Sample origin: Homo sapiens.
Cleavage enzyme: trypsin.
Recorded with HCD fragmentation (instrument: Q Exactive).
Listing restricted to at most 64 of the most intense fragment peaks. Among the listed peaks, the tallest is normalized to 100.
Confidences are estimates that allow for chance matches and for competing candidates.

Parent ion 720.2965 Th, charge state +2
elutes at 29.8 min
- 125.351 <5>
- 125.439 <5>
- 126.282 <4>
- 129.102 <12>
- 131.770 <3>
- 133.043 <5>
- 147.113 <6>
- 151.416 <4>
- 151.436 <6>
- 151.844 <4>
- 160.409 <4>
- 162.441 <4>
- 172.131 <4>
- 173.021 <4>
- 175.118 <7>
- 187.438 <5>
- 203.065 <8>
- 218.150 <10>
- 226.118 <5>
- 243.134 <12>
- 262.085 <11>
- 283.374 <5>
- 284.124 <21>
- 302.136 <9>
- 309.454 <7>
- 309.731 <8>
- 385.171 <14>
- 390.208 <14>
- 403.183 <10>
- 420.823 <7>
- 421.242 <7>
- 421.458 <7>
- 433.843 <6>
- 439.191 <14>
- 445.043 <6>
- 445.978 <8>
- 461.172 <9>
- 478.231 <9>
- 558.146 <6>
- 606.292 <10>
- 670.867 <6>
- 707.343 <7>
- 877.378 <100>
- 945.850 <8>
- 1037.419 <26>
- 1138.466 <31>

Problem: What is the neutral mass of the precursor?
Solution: (m/z − 1.00728) × 2 = 1438.578 Da.

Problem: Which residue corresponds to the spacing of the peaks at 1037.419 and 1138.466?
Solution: The two peaks differ by 101.047; this matches threonine (T), residue mass 101.048.

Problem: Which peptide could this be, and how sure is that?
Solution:
#1 DSVTC(cam)PTC(cam)Q(deam)GTGR, very likely

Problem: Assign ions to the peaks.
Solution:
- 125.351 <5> n/a
- 125.439 <5> n/a
- 126.282 <4> n/a
- 129.102 <12> n/a
- 131.770 <3> n/a
- 133.043 <5> immonium C(cam)
- 147.113 <6> n/a
- 151.416 <4> n/a
- 151.436 <6> n/a
- 151.844 <4> n/a
- 160.409 <4> n/a
- 162.441 <4> n/a
- 172.131 <4> n/a
- 173.021 <4> n/a
- 175.118 <7> y1
- 187.438 <5> n/a
- 203.065 <8> b2
- 218.150 <10> n/a
- 226.118 <5> n/a
- 243.134 <12> n/a
- 262.085 <11> internal-TC(cam)
- 283.374 <5> n/a
- 284.124 <21> b3-H2O
- 302.136 <9> b3
- 309.454 <7> n/a
- 309.731 <8> n/a
- 385.171 <14> b4-H2O
- 390.208 <14> y4
- 403.183 <10> b4
- 420.823 <7> n/a
- 421.242 <7> n/a
- 421.458 <7> n/a
- 433.843 <6> n/a
- 439.191 <14> y8^2
- 445.043 <6> n/a
- 445.978 <8> n/a
- 461.172 <9> n/a
- 478.231 <9> n/a
- 558.146 <6> n/a
- 606.292 <10> n/a
- 670.867 <6> n/a
- 707.343 <7> n/a
- 877.378 <100> y8
- 945.850 <8> n/a
- 1037.419 <26> y9
- 1138.466 <31> y10

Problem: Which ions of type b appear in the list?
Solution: b2, b3 and b4.

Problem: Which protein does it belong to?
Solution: Transmembrane protein 106B (TMEM106B, Q9NUM4), residues 57 to 69.

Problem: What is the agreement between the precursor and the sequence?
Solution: m/z calculated: 720.2981. Resulting error: -2.2 ppm.

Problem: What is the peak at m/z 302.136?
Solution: m/z 302.136 = b3; the first 3 residues (DSV), charge 1+.